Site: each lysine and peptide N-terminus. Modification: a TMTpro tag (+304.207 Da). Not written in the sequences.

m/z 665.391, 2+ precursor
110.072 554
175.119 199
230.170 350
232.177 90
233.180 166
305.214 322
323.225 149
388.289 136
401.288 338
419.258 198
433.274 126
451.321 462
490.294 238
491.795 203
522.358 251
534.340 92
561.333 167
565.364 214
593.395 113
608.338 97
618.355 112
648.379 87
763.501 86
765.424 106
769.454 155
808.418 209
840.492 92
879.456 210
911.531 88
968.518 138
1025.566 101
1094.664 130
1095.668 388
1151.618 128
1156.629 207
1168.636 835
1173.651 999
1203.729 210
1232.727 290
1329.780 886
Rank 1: NAAGFNK, 0.99
Formula: C47[13C]14H98N12[15N]4O16 | Matched intensity: 31% | Cleavages seen: 6 of 6 | Source protein: Cytochrome b-c1 complex subunit 7 (UQCRB, P14927) | Organism: Homo sapiens | Measured neutral mass: 1328.767 Da | Cleavage: one end was not made by the enzyme | Residues the ladder does not order: none
Interpreted peaks:
- whole tag, 305.21
- b_1, 419.26
- y_1, 451.32
- b_2, 490.29
- b_3, 561.33
- y_2, 565.36
- b_4, 618.36
- b_5, 765.42
- y_4, 769.45
- y_5, 840.49
- y_6, 911.53
- precursor, 1329.78

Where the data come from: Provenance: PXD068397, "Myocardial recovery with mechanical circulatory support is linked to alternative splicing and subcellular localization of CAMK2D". Species of origin: Homo sapiens. Proteins were cut into peptides with trypsin. MS instrument: Q Exactive HF-X. Fragment peaks have been charge-reduced to 1+ wherever their charge could be determined.